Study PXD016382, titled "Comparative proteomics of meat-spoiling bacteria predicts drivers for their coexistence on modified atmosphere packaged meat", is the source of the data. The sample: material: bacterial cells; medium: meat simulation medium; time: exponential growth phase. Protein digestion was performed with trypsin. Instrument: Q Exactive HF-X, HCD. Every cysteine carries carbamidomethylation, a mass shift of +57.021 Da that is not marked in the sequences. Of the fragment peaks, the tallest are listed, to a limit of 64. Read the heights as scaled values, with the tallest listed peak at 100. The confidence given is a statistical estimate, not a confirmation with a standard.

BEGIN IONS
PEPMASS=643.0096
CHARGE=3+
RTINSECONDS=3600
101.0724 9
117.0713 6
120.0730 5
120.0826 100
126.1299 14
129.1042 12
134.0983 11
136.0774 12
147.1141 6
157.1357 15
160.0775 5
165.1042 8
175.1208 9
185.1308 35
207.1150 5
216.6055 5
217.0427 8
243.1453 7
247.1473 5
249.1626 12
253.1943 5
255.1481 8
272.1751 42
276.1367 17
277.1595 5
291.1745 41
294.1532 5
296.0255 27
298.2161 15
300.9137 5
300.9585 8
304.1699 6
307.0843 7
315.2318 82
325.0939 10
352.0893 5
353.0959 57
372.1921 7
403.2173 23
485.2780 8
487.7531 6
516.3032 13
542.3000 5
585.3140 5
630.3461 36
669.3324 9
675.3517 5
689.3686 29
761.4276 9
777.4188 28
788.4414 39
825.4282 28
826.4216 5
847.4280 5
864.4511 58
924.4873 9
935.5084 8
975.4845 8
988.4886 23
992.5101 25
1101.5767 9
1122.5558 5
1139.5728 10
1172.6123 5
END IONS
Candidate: NKEIGFVFQSFNLMPR 0.99
PTMs: none
Elemental formula: C89H135N23O23S
Calculated mass: 1925.9822 Da
Precursor mass error: +12.8 ppm
Matched intensity: 49%
Observed mass: 1926.007 Da
Residues the ladder does not order: N1-K2
Peak identities:
* 175.1208 = y1
* 272.1751 = y2
* 403.2173 = y3
* 516.3032 = y4
* 630.3461 = y5
* 777.4188 = y6
* 864.4511 = y7
* 992.5101 = y8
* 1139.5728 = y9
* 243.1453 = b2
* 372.1921 = b3
* 485.2780 = b4
* 542.3000 = b5
* 689.3686 = b6
* 788.4414 = b7
* 935.5084 = b8
* 255.1481 = y2-NH3
* 847.4280 = y7-NH3
* 975.4845 = y8-NH3
* 487.7531 = y8-H2O²⁺
* 1122.5558 = y9-NH3
* 247.1473 = internal FV
* 276.1367 = internal FQ
* 304.1699 = internal GFV
* 101.0724 = Imm-Q
* 120.0826 = Imm-F
Likely co-fragmented peptide: IALYGVDFLM(ox)K/2 at m/z 643.36, with y1 147.1141, b2 185.1308, y2 294.1532, b3 298.2161, y5 669.3324, y7 825.4282, y8 988.4886, y9 1101.5767, y10 1172.6123